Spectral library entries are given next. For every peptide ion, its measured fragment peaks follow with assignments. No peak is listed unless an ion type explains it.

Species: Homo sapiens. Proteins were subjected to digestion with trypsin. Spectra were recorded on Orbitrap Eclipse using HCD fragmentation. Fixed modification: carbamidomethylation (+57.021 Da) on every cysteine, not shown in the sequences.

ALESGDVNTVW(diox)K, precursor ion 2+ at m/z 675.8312
{102.056, 9} imm(E)
{129.103, 3} y1-18
{130.087, 2} y1-17
{147.113, 6} y1
{157.134, 100} a2
{185.129, 60} b2
{189.087, 2} ES-28 internal
{199.072, 6} ES-18 internal
{215.140, 5} LE-28 internal
{216.098, 4} NT internal
{217.082, 4} ES internal
{243.135, 5} LE internal
{260.088, 3} SGD internal
{297.156, 3} VNT-18 internal
{314.171, 7} b3
{315.166, 2} VNT internal
{348.156, 10} y2-17
{365.183, 18} y2
{389.131, 2} ESGD internal
{464.251, 10} y3
{565.299, 12} y4
{661.331, 2} y5-18
{662.315, 5} y5-17
{679.342, 18} y5
{778.410, 13} y6
{893.437, 6} y7
{950.459, 20} y8
{1019.481, 2} y9-18
{1037.492, 38} y9
{1148.524, 9} y10-18
{1166.535, 26} y10
Chance of being right: 90%